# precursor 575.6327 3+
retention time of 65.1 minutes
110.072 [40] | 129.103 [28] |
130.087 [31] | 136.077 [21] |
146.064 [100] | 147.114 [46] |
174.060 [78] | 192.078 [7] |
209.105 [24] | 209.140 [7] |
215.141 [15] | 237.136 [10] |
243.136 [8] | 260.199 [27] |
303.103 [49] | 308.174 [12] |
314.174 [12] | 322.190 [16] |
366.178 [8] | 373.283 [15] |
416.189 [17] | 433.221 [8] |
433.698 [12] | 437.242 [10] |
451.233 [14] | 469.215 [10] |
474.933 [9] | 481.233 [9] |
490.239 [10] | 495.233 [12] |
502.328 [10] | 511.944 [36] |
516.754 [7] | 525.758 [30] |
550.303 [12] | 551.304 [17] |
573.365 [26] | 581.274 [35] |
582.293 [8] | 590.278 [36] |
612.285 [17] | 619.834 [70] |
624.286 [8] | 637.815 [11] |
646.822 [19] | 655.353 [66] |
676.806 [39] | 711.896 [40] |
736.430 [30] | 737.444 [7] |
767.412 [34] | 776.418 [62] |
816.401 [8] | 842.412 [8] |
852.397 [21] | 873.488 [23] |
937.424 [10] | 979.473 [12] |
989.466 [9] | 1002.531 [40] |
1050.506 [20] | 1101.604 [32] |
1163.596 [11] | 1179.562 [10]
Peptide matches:
1. [Acetyl]-MELAHVEHYAELLK (confidence 99%)
Molecular formula: C78H121N19O23S | Precursor mass error: +9.2 ppm | Share of listed intensity explained: 77% | Bonds covered: 13 of 13 | Taxon: Homo sapiens | Precursor neutral mass: 1723.876 Da | Order not fixed by the main ion series: none
Assigned peaks:
110.072: immonium H
129.103: y1-18
130.087: y1-17
136.077: immonium Y
146.064: a1
147.114: y1
174.060: b1
209.105: internal AH
209.140: internal HV-28
215.141: internal EL-28
237.136: internal HV
243.136: internal EL
260.199: y2
303.103: b2
308.174: internal AHV
314.174: internal ELA
322.190: internal LAH
366.178: internal HVE
373.283: y3
416.189: b3
451.233: internal ELAH
469.215: b4-18
474.933: y12^3
495.233: b8^2
502.328: y4
551.304: y9^2
573.365: y5
612.285: b10^2
619.834: y10^2
624.286: b5
655.353: y11^2
676.806: b11^2
711.896: y12^2
736.430: y6
767.412: y13-18^2
776.418: y13^2
852.397: b7
873.488: y7
989.466: b8
1002.531: y8
1101.604: y9

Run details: The biological material was derived from Homo sapiens. Fragmentation was carried out by HCD.